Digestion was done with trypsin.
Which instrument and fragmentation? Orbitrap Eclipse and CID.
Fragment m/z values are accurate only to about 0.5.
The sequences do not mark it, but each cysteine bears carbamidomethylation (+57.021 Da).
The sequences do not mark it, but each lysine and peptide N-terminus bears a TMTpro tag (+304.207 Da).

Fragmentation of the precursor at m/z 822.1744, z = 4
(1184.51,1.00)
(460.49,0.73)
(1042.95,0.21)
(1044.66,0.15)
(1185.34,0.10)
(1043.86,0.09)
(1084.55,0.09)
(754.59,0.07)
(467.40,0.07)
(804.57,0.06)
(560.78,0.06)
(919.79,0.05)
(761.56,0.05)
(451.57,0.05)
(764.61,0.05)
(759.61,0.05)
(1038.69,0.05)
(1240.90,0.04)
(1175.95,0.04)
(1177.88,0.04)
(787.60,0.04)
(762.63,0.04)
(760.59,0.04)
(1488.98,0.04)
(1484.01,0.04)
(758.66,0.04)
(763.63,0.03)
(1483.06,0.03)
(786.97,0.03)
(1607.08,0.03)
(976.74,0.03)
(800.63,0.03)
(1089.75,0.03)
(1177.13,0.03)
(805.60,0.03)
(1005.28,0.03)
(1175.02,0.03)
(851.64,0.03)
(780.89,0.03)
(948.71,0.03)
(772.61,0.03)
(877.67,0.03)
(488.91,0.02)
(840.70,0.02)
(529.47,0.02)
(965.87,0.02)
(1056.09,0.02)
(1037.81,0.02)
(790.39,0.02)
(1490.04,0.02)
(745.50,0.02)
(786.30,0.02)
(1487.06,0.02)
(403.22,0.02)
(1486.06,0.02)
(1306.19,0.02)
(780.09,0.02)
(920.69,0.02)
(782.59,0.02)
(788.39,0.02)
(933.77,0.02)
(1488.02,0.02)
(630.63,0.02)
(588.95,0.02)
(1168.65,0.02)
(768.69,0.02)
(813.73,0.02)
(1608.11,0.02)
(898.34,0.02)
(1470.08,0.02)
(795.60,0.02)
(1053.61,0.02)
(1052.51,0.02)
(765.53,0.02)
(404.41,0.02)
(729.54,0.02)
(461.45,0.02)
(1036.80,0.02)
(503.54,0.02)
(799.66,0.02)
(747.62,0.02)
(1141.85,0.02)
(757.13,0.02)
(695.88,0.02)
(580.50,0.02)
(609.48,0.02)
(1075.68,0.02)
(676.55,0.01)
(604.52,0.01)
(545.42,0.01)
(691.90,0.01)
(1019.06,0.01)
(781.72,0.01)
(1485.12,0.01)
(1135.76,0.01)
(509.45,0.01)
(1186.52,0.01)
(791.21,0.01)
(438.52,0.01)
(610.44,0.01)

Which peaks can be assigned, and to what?
1184.51 is b17(2+), 460.49 is y5(2+), 1084.55 is y16(2+), 467.40 is b5(2+), 1005.28 is y14(2+), 948.71 is y13(2+), 840.70 is y11(2+), 529.47 is b2

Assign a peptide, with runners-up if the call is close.
SHFEQWGTLTDCVVMRDPNTKR
Probability correct: 99%